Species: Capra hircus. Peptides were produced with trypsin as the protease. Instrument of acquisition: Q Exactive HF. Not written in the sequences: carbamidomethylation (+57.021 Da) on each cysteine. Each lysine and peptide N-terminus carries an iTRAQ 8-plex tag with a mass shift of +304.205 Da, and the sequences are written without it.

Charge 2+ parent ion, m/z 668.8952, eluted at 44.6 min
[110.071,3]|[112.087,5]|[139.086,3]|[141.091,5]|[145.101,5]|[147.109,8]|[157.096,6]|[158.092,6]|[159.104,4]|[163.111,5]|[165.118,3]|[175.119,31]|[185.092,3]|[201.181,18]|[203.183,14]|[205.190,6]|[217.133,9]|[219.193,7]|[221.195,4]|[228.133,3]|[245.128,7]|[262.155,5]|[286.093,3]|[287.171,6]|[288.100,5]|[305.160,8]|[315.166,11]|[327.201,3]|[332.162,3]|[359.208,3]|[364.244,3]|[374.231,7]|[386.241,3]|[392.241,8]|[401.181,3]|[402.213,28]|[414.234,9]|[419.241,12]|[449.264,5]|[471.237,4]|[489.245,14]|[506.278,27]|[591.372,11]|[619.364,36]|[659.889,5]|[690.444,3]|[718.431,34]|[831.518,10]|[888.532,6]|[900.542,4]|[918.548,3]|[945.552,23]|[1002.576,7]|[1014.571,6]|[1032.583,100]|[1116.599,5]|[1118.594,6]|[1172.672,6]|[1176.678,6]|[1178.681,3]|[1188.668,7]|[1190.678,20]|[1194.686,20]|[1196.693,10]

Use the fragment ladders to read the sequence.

The precursor at m/z 668.8952 with charge 2+ has a neutral mass of 1335.776 Da.

The y series is read from the C-terminus and starts from water plus a proton (19.018):
y1 175.119: +156.101 = R
y3 419.241: +244.122 = a gap (could be F + P, or L/I + M, in either order)
y? 888.532: +469.291 = a gap, left open
y? 945.552: +57.020 = G
Interval from the last y ion to the full peptide (MH+): 391.23 = S with the terminal +304.21

b series from the N-terminal end, starting value H+ (1.007):
b1 392.241: +391.234 = S with the terminal +304.21
b2 449.264: +57.023 = G
b3 506.278: +57.014 = G
b4 619.364: +113.086 = L/I
b5 718.431: +99.067 = V
b6 831.518: +113.087 = L/I
b7 918.548: +87.030 = S
Difference between MH+ less water and the last b ion: 400.22 = a gap, left open

Reading, N- to C-terminus: SGGLVLS<244.122>R (unresolved stretches are given as masses). Leu and Ile weigh the same, so both are written L.

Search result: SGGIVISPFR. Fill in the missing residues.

PF accounts for the 244.122 gap (calc. 244.121).
Calculated mass 1335.782 Da; observed 1335.776 Da.

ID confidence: firm, 99%
Assigned peaks:
175.119 y(1)
419.241 y(3)
888.532 y(8)
945.552 y(9)
392.241 b(1)
449.264 b(2)
506.278 b(3)
619.364 b(4)
718.431 b(5)
831.518 b(6)
918.548 b(7)
158.092 y(1)-NH3
305.160 y(2)-NH3
402.213 y(3)-NH3
489.245 y(4)-NH3
900.542 b(7)-H2O
364.244 a(1)
591.372 a(4)
690.444 a(5)
659.889 parent-H2O²⁺
157.096 SP-CO internal
185.092 SP internal
217.133 PF-CO internal
228.133 GGI internal
245.128 PF internal
327.201 GGIV internal
112.087 Imm-R-NH3